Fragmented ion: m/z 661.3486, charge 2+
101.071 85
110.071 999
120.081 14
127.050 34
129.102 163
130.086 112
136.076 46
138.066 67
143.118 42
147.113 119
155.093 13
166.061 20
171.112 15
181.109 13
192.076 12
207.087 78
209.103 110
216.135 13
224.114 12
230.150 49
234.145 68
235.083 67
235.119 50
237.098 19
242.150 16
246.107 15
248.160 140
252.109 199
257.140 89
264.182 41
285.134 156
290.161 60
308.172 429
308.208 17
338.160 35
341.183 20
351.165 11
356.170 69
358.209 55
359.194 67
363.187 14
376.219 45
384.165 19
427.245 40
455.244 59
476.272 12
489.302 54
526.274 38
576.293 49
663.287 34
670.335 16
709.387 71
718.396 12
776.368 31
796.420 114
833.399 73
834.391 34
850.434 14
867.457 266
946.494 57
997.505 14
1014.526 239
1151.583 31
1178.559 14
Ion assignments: 147.113 is y1+, 248.160 is y2+, 376.219 is y3+, 489.302 is y4+, 709.387 is y6+, 796.420 is y7+, 867.457 is y8+, 1014.526 is y9+, 1151.583 is y10+, 576.293 is y10++, 171.112 is b2+, 308.172 is b3+, 455.244 is b4+, 526.274 is b5+, 670.335 is b7+, 833.399 is b8+, 129.102 is y1-H2O+, 130.086 is y1-NH3+, 230.150 is y2-H2O+, 358.209 is y3-H2O+, 359.194 is y3-NH3+, 850.434 is y8-NH3+, 997.505 is y9-NH3+, 290.161 is b3-H2O+, 143.118 is a2+, 427.245 is a4+, 181.109 is internal AH-CO, 209.103 is internal AH, 242.150 is internal LQ, 257.140 is internal HF-CO, 285.134 is internal HF, 356.170 is internal AHF, 101.071 is imm. Q, 110.071 is imm. H, 120.081 is imm. F, 136.076 is imm. Y
Candidate: VAHFASGYLQTK
Estimated confidence: confident
Elemental formula: C61H92N16O17
Calculated monoisotopic mass: 1320.6826 Da
Precursor error: +0.0 ppm
Explained intensity: 80%
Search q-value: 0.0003
From protein: Non-peptidase homolog YmxG (ymxG, O25371)
Measured neutral mass: 1320.683 Da
Stretches of unproven order: V1-A2

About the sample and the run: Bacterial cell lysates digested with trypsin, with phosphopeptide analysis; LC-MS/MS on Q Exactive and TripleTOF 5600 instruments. Recorded for this sample: organism: Helicobacter pylori. Proteins were cut into peptides with trypsin.